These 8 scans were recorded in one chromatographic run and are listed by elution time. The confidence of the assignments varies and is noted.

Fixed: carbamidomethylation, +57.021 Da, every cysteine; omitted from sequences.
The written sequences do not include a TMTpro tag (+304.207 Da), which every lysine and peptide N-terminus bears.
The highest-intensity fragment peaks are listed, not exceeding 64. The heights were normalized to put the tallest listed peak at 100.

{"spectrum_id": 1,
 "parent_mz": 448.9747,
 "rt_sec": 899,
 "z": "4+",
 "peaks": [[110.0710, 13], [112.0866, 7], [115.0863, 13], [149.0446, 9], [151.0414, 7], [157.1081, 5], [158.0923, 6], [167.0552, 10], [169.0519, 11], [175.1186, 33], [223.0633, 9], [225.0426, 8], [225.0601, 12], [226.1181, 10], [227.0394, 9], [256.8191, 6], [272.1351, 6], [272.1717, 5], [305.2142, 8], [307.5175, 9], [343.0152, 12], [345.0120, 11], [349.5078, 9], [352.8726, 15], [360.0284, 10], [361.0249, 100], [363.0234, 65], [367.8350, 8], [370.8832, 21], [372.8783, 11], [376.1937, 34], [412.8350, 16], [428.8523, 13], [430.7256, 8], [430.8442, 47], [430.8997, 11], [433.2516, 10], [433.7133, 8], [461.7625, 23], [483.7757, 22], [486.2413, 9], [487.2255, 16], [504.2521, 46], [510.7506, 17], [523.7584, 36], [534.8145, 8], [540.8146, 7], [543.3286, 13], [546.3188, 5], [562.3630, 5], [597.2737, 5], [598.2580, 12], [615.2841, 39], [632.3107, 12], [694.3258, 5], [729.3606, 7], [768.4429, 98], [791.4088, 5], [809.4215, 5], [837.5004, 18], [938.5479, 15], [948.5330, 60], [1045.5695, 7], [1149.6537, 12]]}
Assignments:
175.1186,y1
376.1937,y3
504.2521,y4
632.3107,y5
729.3606,y6
562.3630,b2
433.7133,b4^2+
157.1081,y1-H2O
158.0923,y1-NH3
272.1351,y2-NH3
486.2413,y4-H2O
487.2255,y4-NH3
615.2841,y5-NH3
768.4429,b4-H3PO4
433.2516,b5-H3PO4^2+
483.7757,b6-H3PO4^2+
523.7584,b6-H2O^2+
110.0710,immonium H
112.0866,immonium R-NH3
305.2142,intact tag
Best candidate: TRHS(ph)PTPQQSNR
Conf.: near certain
Monoisotopic mass: 1791.8702 Da | Precursor mass error: -0.3 ppm | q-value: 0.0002 | Species: Mus musculus | Order taken from the database: T1-R2, H3-S4, P5-T6, S10-N11

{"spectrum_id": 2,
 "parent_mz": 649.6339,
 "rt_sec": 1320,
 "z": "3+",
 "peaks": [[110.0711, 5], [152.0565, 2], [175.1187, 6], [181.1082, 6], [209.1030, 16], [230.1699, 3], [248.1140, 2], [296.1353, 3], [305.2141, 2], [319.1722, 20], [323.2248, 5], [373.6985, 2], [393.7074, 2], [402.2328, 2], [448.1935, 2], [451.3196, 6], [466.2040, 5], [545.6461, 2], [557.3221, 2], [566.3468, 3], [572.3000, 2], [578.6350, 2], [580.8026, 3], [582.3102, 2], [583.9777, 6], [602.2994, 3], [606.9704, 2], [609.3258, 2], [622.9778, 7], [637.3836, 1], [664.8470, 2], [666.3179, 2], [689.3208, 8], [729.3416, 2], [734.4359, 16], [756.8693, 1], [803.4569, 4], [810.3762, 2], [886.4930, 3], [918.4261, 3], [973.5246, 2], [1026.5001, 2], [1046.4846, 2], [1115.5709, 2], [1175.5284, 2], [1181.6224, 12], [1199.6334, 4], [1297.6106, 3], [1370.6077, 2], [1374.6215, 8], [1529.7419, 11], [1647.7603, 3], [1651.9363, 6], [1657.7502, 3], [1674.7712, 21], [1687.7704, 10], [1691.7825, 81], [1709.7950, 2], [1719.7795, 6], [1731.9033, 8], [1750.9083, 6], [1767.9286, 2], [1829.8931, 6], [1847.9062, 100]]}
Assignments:
175.1187,y1
319.1722,y3
689.3208,y7
918.4261,y10
1046.4846,y11
1175.5284,y12
666.3179,y13^2+
729.3416,y15-H3PO4^2+
580.8026,b9-H3PO4^2+
664.8470,b11-H3PO4^2+
305.2141,intact tag
Best candidate: SGS(ph)REQAGTPASDGSR
Conf.: likely
Competing matches: S(ph)GSREQAGTPASDGSR - long shot
Species: Mus musculus

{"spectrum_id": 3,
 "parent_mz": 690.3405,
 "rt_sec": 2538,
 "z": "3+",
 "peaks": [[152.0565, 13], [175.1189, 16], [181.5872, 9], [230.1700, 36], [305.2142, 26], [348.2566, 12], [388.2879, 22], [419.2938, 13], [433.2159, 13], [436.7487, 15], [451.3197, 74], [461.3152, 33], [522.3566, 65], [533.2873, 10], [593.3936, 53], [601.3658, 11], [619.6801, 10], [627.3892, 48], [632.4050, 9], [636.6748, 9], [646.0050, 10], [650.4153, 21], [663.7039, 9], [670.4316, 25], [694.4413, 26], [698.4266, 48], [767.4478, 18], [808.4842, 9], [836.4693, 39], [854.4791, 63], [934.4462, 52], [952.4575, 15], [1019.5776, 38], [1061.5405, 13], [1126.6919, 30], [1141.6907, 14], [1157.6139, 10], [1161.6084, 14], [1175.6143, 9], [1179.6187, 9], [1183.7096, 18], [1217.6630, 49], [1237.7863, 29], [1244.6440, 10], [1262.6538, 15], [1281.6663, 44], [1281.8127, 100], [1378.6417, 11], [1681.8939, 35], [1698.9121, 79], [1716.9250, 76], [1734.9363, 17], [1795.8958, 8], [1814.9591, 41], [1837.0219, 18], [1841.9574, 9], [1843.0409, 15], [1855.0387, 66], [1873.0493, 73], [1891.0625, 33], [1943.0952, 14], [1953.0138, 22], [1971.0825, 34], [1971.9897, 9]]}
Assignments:
451.3197,y1
522.3566,y2
593.3936,y3
694.4413,y4
808.4842,y5
1019.5776,y7
461.3152,b1
627.3892,b3-H3PO4
698.4266,b4-H3PO4
433.2159,b5-H3PO4^2+
952.4575,b6-H3PO4
1378.6417,b10-H3PO4
305.2142,intact tag
Best candidate: RPS(ph)AS(ph)SPNNTAAK
Conf.: likely
Competing matches: RPS(ph)ASS(ph)PNNTAAK - long shot; RPSAS(ph)S(ph)PNNTAAK - long shot
Species: Mus musculus

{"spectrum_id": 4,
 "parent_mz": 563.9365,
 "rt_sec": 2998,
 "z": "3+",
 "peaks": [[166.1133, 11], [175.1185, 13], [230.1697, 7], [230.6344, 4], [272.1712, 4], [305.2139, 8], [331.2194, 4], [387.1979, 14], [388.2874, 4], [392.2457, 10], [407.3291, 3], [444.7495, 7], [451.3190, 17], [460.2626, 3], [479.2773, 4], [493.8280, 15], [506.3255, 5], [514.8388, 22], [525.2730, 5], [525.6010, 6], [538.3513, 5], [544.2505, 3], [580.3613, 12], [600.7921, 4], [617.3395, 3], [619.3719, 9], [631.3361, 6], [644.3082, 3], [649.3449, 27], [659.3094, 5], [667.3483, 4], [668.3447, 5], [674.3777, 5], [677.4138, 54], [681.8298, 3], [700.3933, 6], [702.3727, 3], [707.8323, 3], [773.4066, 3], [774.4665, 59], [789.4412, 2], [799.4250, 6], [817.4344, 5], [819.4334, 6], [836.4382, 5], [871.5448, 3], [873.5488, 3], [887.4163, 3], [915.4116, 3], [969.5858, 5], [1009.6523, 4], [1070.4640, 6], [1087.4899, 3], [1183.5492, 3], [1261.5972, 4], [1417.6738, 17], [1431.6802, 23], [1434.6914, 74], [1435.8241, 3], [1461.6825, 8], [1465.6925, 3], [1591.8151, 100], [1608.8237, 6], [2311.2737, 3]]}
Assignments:
175.1185,y1
331.2194,y2
166.1133,y2^2+
460.2626,y3
230.6344,y3^2+
387.1979,y6^2+
392.2457,b1
619.3719,b4
659.3094,y5-NH3
1087.4899,y10-H3PO4
544.2505,y10-H3PO4^2+
600.7921,y11-H3PO4^2+
819.4334,b6-H3PO4
1261.5972,b10-H3PO4
305.2139,intact tag
Best candidate: SLGGMS(ph)PSEERR
Conf.: very likely
Monoisotopic mass: 1688.7878 Da | Precursor mass error: -0.1 ppm | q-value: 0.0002 | Species: Mus musculus | Order taken from the database: L2-G4, M5-S6, P7-E9

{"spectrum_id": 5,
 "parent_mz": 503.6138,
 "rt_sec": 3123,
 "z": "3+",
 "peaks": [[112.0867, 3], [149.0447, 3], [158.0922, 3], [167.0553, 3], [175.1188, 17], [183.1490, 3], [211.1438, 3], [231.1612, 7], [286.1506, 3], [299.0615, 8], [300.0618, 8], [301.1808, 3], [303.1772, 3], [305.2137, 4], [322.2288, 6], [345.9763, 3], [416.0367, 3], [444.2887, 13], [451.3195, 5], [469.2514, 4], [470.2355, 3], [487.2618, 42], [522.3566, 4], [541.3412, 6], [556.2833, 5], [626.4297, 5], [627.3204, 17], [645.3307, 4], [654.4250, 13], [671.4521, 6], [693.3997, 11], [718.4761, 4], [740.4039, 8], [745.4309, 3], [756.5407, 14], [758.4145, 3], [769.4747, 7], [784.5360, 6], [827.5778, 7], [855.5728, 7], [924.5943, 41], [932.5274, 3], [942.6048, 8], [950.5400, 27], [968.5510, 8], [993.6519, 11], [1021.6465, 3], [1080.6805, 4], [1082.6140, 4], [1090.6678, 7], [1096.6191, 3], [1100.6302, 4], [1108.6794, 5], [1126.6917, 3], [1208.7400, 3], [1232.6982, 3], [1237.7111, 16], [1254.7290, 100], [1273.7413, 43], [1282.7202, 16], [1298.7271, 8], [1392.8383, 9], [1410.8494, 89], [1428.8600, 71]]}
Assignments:
175.1188,y1
303.1772,y2
487.2618,y4
231.1612,b1^2+
671.4521,b3
784.5360,b4
855.5728,b5
158.0922,y1-NH3
286.1506,y2-NH3
469.2514,y4-H2O
470.2355,y4-NH3
556.2833,y5-H3PO4
627.3204,y6-H3PO4
740.4039,y7-H3PO4
950.5400,y9-H3PO4
541.3412,b2-NH3
654.4250,b3-NH3
924.5943,b6-H3PO4
1021.6465,b7-H3PO4
1108.6794,b8-H3PO4
756.5407,a4
827.5778,a5
112.0867,immonium R-NH3
305.2137,intact tag
Best candidate: RPLIAS(ph)PSQR
Conf.: near certain
Monoisotopic mass: 1507.8197 Da | Precursor mass error: -0.1 ppm | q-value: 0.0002 | Species: Mus musculus | Order taken from the database: P2-L3, P7-S8

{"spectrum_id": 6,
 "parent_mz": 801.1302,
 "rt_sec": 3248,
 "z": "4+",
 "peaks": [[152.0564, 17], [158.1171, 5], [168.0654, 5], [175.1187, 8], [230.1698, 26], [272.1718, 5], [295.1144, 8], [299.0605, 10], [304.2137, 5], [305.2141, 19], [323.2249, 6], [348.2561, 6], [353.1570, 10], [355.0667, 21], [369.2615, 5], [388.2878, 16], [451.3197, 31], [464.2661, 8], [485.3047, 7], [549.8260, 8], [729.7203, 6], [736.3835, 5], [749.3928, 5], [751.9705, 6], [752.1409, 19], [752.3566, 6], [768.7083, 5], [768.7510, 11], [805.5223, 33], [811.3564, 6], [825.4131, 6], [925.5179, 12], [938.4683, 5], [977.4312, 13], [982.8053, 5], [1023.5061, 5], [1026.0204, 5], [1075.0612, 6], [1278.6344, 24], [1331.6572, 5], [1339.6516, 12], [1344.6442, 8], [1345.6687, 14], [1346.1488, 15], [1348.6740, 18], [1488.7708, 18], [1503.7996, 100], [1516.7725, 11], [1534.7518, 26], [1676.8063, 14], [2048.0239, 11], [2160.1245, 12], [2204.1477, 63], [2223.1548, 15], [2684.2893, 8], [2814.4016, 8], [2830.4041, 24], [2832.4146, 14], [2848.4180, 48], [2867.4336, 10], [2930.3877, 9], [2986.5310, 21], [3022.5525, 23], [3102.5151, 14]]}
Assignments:
451.3197,y1
304.2137,y2^2+
805.5223,y4
369.2615,b1^2+
485.3047,b3-H3PO4^2+
549.8260,b4-H3PO4^2+
1516.7725,b8-H3PO4
1676.8063,b9-H3PO4
305.2141,intact tag
Best candidate: KS(ph)YESSEDCPEAASS(ph)PTRK
Conf.: likely
Competing matches: KS(ph)YESSEDCPEAAS(ph)SPTRK - long shot
Species: Mus musculus

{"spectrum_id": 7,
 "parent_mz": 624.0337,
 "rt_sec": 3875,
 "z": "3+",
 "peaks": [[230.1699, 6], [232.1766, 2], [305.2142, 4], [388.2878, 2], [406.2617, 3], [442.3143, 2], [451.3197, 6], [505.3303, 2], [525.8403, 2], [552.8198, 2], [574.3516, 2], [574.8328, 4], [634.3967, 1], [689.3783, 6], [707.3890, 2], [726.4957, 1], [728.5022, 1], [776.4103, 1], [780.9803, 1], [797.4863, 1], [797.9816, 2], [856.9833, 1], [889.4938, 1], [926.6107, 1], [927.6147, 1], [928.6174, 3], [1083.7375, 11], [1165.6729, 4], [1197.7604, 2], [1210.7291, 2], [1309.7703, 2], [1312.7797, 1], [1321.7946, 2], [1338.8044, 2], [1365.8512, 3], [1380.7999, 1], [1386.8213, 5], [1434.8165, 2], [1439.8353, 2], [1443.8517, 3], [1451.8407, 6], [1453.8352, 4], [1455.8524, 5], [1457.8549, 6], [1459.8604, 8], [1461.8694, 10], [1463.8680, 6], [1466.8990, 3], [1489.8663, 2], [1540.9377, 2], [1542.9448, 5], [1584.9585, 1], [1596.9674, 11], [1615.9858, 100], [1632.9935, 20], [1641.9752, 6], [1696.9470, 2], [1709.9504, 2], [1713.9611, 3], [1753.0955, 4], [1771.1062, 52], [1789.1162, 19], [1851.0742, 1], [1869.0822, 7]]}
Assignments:
451.3197,y1
442.3143,y2^2+
1083.7375,y4
406.2617,b1
505.3303,b2
634.3967,y6-H3PO4^2+
574.3516,b3-H3PO4
689.3783,b4-H3PO4
776.4103,b5-H3PO4
889.4938,b6-H3PO4
1321.7946,b7-H3PO4
305.2142,intact tag
Best candidate: TVS(ph)DSIKK
Conf.: likely
Competing matches: TVSDS(ph)IKK - long shot
Species: Mus musculus

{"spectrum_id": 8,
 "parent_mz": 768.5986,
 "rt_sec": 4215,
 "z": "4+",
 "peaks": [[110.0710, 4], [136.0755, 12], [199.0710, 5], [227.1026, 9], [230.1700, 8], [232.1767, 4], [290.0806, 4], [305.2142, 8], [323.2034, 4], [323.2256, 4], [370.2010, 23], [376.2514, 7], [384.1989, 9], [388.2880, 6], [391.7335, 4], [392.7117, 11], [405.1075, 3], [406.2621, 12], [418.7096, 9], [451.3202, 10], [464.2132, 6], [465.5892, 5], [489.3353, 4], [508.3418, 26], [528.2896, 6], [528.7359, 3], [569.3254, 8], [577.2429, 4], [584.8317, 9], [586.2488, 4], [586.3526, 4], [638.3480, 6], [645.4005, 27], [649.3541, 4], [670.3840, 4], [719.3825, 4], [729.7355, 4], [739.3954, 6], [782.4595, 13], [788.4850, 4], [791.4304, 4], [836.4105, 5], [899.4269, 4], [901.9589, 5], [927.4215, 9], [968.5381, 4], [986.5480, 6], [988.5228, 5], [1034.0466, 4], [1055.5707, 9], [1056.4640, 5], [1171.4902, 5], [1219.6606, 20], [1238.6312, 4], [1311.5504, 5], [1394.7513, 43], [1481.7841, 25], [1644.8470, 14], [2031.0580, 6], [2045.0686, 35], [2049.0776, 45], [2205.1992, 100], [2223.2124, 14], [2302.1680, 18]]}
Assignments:
451.3202,y1
508.3418,y2
645.4005,y3
323.2034,y3^2+
782.4595,y4
391.7335,y4^2+
968.5381,y5
1055.5707,y6
528.2896,y6^2+
584.8317,y7^2+
649.3541,y8^2+
1394.7513,y9
465.5892,y9^3+
1481.7841,y10
1644.8470,y11
901.9589,y13^2+
406.2621,b1
569.3254,b2
638.3480,b3-H3PO4
927.4215,b5-H3PO4
1056.4640,b6-H3PO4
1171.4902,b7-H3PO4
405.1075,int(CED)
110.0710,immonium H
136.0755,immonium Y
305.2142,intact tag
Best candidate: TYS(ph)ECEDGTYSPEISWHHGK
Conf.: near certain
Monoisotopic mass: 3070.3665 Da | Precursor mass error: -0.4 ppm | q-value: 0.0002 | Order taken from the database: S3-D7, G8-T9

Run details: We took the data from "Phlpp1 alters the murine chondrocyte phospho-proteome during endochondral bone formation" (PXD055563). Derived from Mus musculus. Sample conditions: material: chondrocytes; extract: phosphopeptide enriched (Fe-NTA); fraction: 04. Cleaved with trypsin. The mass spectrometer used for acquisition was Orbitrap Fusion Lumos.